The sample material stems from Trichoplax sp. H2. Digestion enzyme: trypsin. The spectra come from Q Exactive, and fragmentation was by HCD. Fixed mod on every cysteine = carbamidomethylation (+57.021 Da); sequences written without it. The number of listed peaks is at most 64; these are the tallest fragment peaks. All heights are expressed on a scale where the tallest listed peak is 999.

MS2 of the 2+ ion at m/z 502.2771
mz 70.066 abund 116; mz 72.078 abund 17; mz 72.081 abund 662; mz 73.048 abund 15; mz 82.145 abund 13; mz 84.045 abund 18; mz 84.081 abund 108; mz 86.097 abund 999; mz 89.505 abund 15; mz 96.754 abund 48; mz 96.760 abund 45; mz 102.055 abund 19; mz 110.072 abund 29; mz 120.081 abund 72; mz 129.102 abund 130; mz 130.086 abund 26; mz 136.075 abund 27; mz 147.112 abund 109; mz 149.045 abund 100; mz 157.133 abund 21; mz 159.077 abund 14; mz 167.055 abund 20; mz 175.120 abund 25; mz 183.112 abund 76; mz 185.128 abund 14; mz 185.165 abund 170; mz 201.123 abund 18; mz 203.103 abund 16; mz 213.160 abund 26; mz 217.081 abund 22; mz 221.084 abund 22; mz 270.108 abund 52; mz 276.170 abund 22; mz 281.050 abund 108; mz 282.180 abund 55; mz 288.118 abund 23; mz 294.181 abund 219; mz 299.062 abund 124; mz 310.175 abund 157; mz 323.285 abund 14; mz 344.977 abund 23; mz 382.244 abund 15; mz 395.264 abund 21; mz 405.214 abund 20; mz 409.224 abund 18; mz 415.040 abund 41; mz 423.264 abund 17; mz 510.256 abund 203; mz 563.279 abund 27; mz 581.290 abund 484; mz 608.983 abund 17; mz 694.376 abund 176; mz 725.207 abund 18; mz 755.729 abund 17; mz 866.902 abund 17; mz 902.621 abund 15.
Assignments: 147.112 (y1), 294.181 (y2), 510.256 (y4), 581.290 (y5), 694.376 (y6), 310.175 (b3), 423.264 (b4), 129.102 (y1-H2O), 130.086 (y1-NH3), 276.170 (y2-H2O), 405.214 (y3-H2O), 563.279 (y5-H2O), 84.045 (a1), 183.112 (a2), 282.180 (a3), 395.264 (a4), 157.133 (internal IA-CO), 159.077 (internal AS), 185.128 (internal IA), 185.165 (internal VI-CO), 213.160 (internal VI), 217.081 (internal SE), 270.108 (internal ASE-H2O), 288.118 (internal ASE), 72.081 (Imm-V), 84.081 (Imm-K-NH3), 86.097 (Imm-L/I), 102.055 (Imm-E), 120.081 (Imm-F)
Matches:
  (pyro)-QVVIASEFK, probability 99%
PTMs: cyclisation to pyroglutamate on the N-terminus | Theoretical neutral mass: 1002.5386 Da | Share of listed intensity explained: 81% | Bond coverage: 5 of 8 | Measured neutral mass: 1002.540 Da | Order not shown by the fragments: Q1-V3, S6-E7